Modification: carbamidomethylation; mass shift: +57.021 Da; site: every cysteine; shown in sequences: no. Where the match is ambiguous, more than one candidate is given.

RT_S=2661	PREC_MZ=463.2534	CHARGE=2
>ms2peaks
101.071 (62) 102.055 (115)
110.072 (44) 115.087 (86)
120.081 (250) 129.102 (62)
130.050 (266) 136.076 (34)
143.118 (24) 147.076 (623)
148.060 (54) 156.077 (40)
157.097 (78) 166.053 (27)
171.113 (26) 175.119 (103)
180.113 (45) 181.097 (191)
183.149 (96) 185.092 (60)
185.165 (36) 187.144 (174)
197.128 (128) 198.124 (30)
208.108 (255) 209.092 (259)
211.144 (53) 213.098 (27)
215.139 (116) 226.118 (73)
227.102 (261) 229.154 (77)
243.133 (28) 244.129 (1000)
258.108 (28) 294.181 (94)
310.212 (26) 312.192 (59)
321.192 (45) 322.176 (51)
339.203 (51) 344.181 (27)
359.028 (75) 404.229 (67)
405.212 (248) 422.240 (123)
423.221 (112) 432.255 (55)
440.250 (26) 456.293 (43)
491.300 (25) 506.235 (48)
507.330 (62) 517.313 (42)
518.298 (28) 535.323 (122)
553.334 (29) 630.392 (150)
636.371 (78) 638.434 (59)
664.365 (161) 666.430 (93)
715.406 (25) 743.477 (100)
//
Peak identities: 101.071: a1, 102.055: imm E, 130.050: y1-NH3, 147.076: y1, 183.149: int. PI-CO, 187.144: int. IT-CO, 197.128: int. IT-H2O, 198.124: a2, 208.108: b2-H2O, 209.092: b2-NH3, 211.144: int. PI, 215.139: int. IT, 226.118: b2, 227.102: y2-NH3, 243.133: int. LE, 244.129: y2, 294.181: int. PIT-H2O, 312.192: int. PIT, 321.192: b3-H2O, 322.176: b3-NH3, 339.203: b3, 344.181: int. TLE, 422.240: b4-H2O, 423.221: b4-NH3, 440.250: b4, 535.323: b5-H2O, 553.334: b5, 664.365: b6-H2O
Possible identities:
1. QPITLEPQ: very strong
Modifications: none; Formula: C41H68N10O14; Error: +0.6 ppm; Intensity explained: 64%; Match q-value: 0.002; Precursor neutral mass: 924.492 Da; Cleavage: one end was not made by the enzyme; Order not fixed by the main ion series: Q1-P2

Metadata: Sample: Synechococcus elongatus PCC 7942 = FACHB-805. Enzymatic digestion was performed using trypsin. The data come from Q Exactive.